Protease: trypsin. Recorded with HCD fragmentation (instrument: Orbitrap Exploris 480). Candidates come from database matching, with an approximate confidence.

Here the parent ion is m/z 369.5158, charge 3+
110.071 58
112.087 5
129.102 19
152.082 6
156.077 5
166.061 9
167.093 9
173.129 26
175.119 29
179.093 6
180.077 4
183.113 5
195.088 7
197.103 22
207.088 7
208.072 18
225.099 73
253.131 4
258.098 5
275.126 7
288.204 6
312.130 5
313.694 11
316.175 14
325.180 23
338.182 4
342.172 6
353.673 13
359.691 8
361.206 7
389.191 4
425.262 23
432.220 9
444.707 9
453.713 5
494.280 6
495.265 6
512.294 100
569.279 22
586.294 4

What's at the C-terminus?
R, that is, arginine.

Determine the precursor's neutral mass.
1105.526 Da [(m/z − 1.00728) × 3].

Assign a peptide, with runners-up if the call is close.
TVEAHHQER
Match probability: 99%

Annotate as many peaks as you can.
175.119 is y1; 432.220 is y3; 569.279 is y4; 353.673 is y5++; 389.191 is y6++; 453.713 is y7++; 444.707 is y7-H2O++; 183.113 is b2-H2O; 173.129 is a2; 110.071 is H immonium; 112.087 is R-NH3 immonium

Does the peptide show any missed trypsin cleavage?
The peptide contains none.

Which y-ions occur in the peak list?
y1, y3, y4, y5, y6 and y7.